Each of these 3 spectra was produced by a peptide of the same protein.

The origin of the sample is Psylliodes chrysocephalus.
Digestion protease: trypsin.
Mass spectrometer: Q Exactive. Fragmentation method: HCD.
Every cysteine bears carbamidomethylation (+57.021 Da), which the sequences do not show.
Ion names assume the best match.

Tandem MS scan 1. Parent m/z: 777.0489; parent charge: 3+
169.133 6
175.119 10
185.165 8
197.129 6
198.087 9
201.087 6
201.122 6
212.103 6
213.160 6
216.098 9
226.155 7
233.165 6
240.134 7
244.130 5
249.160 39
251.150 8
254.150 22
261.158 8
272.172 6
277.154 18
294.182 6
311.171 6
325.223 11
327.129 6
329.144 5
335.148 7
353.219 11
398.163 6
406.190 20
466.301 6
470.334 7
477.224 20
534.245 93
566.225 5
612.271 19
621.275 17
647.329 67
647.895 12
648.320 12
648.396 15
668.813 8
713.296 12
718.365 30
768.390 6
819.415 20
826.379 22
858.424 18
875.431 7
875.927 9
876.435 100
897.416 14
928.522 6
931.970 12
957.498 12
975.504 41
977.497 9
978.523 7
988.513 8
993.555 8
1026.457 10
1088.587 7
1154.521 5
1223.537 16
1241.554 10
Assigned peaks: y1 at 175.119; y2 at 335.148; y4 at 477.224; y5 at 534.245; y6 at 647.329; y7 at 718.365; y8 at 819.415; y9 at 876.435; y10 at 975.504; y11 at 1088.587; b2 at 277.154; b4 at 566.225; b5 at 713.296; b6 at 826.379; b7 at 897.416; b8 at 1026.457; b9 at 1154.521; b10 at 1241.554; y9-18 at 858.424; y10-18 at 957.498; b10-18 at 1223.537; a2 at 249.160; internal LV-28 at 185.165; internal QS-18 at 198.087; internal AE at 201.087; internal SL at 201.122; internal LV at 213.160; internal QS at 216.098; internal FI-28 at 233.165; internal FI at 261.158; internal AEQ at 329.144
Call: YIECFIAEQSLVGTAIGAACR - confident, 99%

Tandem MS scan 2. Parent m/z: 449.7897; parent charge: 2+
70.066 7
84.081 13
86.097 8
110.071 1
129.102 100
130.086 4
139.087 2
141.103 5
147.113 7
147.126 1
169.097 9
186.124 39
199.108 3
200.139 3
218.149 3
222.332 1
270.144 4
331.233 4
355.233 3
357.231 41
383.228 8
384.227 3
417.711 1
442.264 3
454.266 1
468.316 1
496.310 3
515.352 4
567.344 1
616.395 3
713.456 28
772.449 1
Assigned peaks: y1 at 147.113; y2 at 218.149; y3 at 331.233; y5 at 515.352; y6 at 616.395; y7 at 713.456; y7^2+ at 357.231; b2 at 186.124; b4 at 384.227; y1-18 at 129.102; y1-17 at 130.086; y2-18 at 200.139; b2-17 at 169.097; internal PT at 199.108; internal PTA at 270.144; internal PTAI at 383.228; internal PTAII at 496.310; imm P at 70.066; imm K-17 at 84.081; imm L/I at 86.097
Call: GKPTAIIAK - confident, 99%

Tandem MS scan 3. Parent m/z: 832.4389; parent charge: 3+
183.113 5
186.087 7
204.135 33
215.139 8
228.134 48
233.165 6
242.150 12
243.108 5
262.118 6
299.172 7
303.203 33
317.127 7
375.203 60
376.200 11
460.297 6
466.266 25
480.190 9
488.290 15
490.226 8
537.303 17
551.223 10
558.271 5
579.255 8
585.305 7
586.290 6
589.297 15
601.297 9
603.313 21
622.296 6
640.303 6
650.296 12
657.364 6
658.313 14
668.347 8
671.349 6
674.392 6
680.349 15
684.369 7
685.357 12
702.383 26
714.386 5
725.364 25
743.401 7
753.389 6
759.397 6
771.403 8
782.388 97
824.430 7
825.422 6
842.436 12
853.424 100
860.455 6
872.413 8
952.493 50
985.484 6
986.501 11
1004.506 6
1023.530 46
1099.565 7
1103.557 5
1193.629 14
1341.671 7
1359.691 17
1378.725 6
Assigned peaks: y2 at 204.135; y3 at 303.203; y4 at 466.266; y5 at 537.303; y6 at 668.347; y7 at 725.364; y8 at 782.388; y9 at 853.424; y10 at 952.493; y11 at 1023.530; y13 at 1193.629; y15 at 1378.725; b2 at 228.134; b3 at 375.203; b4 at 488.290; b5 at 603.313; b6 at 702.383; b7 at 759.397; b8 at 860.455; b10 at 1004.506; b14 at 1359.691; b5-18 at 585.305; b5-17 at 586.290; b6-18 at 684.369; b6-17 at 685.357; b8-18 at 842.436; b10-18 at 986.501; b14-18 at 1341.671; a6 at 674.392; internal GQ at 186.087; internal GLA at 242.150; internal GQG at 243.108; internal NF at 262.118; internal LGQ at 299.172; internal AGGM at 317.127
Call: LNFIDVGTGSLGQGLAVAGGMAYVGK - confident, 99%

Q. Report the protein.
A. transketolase (PSYICH_LOCUS4261, A0A9P0CRY4).

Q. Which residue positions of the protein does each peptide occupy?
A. LNFIDVGTGSLGQGLAVAGGMAYVGK (115-140), GKPTAIIAK (236-244), YIECFIAEQSLVGTAIGAACR (364-384).

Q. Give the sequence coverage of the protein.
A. The sequence coverage is 56 of 561 residues, equal to 10%.